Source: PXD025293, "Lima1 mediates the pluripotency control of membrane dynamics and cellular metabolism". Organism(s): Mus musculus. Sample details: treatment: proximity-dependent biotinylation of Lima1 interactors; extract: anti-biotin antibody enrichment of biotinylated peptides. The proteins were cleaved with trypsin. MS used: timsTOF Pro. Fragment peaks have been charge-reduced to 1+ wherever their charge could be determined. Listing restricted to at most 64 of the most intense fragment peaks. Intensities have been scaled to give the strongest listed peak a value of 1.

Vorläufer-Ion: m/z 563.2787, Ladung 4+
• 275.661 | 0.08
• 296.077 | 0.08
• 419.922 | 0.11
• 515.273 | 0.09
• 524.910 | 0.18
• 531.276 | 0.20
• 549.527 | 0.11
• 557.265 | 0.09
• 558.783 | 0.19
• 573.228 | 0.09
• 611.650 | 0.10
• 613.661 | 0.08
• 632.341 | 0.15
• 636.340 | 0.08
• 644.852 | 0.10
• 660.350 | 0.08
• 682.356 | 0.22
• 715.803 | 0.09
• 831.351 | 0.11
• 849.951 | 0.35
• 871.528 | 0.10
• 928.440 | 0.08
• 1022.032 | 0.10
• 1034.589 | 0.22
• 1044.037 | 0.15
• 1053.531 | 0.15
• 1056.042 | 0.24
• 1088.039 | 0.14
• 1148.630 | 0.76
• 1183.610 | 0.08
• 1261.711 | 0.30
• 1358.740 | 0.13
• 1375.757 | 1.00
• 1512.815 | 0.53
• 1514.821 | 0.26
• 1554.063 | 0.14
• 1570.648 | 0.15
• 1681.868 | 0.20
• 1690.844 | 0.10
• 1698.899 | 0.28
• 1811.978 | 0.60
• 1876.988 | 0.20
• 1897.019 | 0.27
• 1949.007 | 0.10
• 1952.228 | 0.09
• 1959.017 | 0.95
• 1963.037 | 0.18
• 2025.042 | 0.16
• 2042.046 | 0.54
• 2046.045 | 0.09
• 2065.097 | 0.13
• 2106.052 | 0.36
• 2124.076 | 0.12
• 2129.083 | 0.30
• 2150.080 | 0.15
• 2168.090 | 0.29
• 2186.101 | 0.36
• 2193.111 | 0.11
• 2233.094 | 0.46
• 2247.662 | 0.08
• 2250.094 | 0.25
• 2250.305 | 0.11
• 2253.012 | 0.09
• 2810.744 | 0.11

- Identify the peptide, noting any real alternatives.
  1. GSM[+15.9949]M[+15.9949]LWHNLNYWQLLRR	very strong, 99%

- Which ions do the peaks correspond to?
  871.528 is y_6+ | 1034.589 is y_7+ | 1148.630 is y_8+ | 1261.711 is y_9+ | 1375.757 is y_10+ | 1512.815 is y_11+ | 1698.899 is y_12+ | 849.951 is y_12++ | 1811.978 is y_13+ | 1959.017 is y_14+ | 2106.052 is y_15+ | 1053.531 is y_15++ | 1358.740 is y_10-NH3+ | 1681.868 is y_12-NH3+ | 2042.046 is y_15-CH4SO+ | 2129.083 is y_16-CH4SO+ | 1088.039 is y_16-H2O++ | 558.783 is parent-H2O++++ | 2250.094 is parent+

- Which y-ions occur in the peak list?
  y6, y7, y8, y9, y10, y11, y12, y13, y14 and y15.

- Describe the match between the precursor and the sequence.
  The computed m/z is 563.2819; the error is therefore -5.7 ppm.

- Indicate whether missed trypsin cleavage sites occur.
  1 found, after R16.